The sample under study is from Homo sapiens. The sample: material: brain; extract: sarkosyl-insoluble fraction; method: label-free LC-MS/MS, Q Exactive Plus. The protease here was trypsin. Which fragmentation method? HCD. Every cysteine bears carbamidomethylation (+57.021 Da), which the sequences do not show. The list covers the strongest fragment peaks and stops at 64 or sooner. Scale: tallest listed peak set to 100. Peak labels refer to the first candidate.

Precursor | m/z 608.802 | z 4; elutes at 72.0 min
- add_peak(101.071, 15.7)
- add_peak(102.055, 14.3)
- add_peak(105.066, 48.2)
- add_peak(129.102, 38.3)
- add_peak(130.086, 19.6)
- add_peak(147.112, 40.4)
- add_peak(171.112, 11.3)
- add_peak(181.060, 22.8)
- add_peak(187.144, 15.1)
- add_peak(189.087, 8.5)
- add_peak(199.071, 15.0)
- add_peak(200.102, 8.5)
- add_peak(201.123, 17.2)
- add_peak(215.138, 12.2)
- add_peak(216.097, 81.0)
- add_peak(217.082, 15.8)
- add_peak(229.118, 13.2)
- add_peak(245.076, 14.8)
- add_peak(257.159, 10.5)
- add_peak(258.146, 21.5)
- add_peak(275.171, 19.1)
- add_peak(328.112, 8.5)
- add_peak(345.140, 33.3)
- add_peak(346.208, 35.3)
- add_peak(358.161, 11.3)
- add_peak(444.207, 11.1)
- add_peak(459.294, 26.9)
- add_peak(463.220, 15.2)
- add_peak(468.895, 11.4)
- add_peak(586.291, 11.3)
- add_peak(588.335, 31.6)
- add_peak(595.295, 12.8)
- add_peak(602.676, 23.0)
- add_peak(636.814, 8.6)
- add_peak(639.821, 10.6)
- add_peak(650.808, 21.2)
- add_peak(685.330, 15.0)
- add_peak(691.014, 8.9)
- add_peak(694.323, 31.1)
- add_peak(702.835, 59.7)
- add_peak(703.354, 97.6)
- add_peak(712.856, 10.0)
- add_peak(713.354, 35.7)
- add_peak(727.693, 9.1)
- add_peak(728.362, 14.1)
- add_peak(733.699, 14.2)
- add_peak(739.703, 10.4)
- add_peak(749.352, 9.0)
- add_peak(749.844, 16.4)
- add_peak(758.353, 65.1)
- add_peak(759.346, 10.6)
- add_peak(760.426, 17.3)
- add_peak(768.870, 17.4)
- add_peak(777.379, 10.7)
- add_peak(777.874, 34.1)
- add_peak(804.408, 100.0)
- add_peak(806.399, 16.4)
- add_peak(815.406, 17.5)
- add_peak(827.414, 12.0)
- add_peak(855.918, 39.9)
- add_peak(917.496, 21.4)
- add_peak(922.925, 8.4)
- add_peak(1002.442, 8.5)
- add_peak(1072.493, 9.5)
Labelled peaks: y1 = 147.112 | y2 = 275.171 | y3 = 346.208 | y4 = 459.294 | y5 = 588.335 | y6 = 703.354 | y7 = 804.408 | y8 = 917.496 | y19+++ = 739.703 | b2 = 216.097 | b3 = 345.140 | b4 = 444.207 | b12++ = 694.323 | b12+++ = 463.220 | b13++ = 758.353 | b16++ = 922.925 | y1-H2O = 129.102 | y1-NH3 = 130.086 | y2-H2O = 257.159 | y2-NH3 = 258.146 | b2-NH3 = 199.071 | b3-NH3 = 328.112 | b13-H2O++ = 749.352 | b13-NH3++ = 749.844 | internal-LT-CO = 187.144 | internal-TD-CO = 189.087 | internal-AQ = 200.102 | internal-EV-CO = 201.123 | internal-LT = 215.138 | internal-TD = 217.082 | internal-EV = 229.118 | internal-ED = 245.076 | internal-EVE = 358.161 | Q immonium = 101.071 | E immonium = 102.055
Plausible peptides: {"SQEVEDKTRANEQLTDELAQK": 0.99}
PTMs: none
Elemental formula: C99H166N30O41
Calculated monoisotopic mass: 2431.1827 Da
Intensity explained: 63%
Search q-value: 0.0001
Species: Homo sapiens
Precursor neutral mass: 2431.179 Da
Residues the ladder does not order: S1-Q2, E5-E12